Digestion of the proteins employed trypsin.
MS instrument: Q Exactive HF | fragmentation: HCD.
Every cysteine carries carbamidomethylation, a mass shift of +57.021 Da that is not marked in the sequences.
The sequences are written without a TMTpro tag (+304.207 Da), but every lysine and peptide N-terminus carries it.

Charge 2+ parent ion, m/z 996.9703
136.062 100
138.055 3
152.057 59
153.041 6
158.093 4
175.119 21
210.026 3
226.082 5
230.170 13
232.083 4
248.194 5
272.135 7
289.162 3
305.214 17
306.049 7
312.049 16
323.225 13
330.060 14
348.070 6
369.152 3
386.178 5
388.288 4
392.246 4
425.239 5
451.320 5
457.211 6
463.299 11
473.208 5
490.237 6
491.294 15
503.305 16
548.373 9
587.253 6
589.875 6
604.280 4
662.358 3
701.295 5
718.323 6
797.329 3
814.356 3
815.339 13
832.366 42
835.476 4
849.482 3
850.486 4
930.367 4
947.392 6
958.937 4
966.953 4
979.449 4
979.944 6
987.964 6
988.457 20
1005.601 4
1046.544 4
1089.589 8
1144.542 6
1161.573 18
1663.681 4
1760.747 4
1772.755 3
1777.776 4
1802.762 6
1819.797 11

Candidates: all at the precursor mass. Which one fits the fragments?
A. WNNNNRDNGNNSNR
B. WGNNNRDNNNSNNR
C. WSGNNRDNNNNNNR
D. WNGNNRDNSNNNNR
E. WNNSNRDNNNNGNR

B (WGNNNRDNNNSNNR).

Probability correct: 99%
Fragment ions: y1-NH3+ (158.093), y1+ (175.119), y2-NH3+ (272.135), y2+ (289.162), intact tag (305.214), y3-NH3+ (386.178), a1+ (463.299), y4-NH3+ (473.208), y4+ (490.237), b1+ (491.294), y5-NH3+ (587.253), y5+ (604.280), b3+ (662.358), y6-NH3+ (701.295), y6+ (718.323), y7-H2O+ (814.356), y7-NH3+ (815.339), y7+ (832.366), y8-NH3+ (930.367), y8+ (947.392), parent-H2O++ (987.964), parent-NH3++ (988.457), b6+ (1046.544), b7-NH3+ (1144.542), b7+ (1161.573)